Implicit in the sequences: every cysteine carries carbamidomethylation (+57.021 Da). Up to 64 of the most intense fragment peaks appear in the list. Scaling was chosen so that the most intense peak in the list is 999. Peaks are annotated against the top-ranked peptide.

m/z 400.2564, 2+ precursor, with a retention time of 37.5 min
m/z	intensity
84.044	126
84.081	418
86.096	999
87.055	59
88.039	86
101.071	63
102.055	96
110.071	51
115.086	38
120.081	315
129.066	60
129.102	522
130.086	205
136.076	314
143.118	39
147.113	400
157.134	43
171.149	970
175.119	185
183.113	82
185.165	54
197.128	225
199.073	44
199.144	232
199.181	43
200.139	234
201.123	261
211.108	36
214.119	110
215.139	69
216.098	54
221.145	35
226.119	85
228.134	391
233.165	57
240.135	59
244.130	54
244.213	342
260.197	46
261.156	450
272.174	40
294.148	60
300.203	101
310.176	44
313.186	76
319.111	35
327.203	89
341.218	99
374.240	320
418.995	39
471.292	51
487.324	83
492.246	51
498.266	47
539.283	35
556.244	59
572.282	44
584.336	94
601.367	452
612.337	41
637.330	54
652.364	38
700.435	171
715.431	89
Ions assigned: 147.113 [y1 +K]; 261.156 [y2 +N]; 374.240 [y3 +I]; 487.324 [y4 +I]; 601.367 [y5 +N]; 700.435 [y6 +V]; 199.144 [b2 +VV]; 313.186 [b3 +N]; 129.102 [y1-H2O]; 130.086 [y1-NH3]; 244.130 [y2-NH3]; 584.336 [y5-NH3]; 171.149 [a2]; 200.139 [NI-CO internal]; 214.119 [VN internal]; 228.134 [NI internal]; 327.203 [VNI internal]; 341.218 [NII internal]; 84.081 [K-NH3 immonium]; 86.096 [L/I immonium]; 87.055 [N immonium]
Assignment: VVNIINK - 99%
Modified residues: none
Molecular formula: C36H66N10O10
Precursor error: +2.4 ppm
Bonds covered: 6 of 6
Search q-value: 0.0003
Organism: Entamoeba histolytica
Order not fixed by the main ion series: none

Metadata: Organism of origin: Entamoeba histolytica HM-1:IMSS. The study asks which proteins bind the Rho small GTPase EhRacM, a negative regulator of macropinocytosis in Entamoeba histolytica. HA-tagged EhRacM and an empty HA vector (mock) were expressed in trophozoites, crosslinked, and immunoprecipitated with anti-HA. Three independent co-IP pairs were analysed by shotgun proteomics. Experimental condition: strain: HM-1:IMSS; material: trophozoites; genotype: HA-EhRacM overexpression; treatment: DSP crosslinking; medium: BIS medium; extract: anti-HA co-immunoprecipitation eluate. Proteolysis was carried out with trypsin. What were the spectra measured on? Orbitrap Fusion Lumos.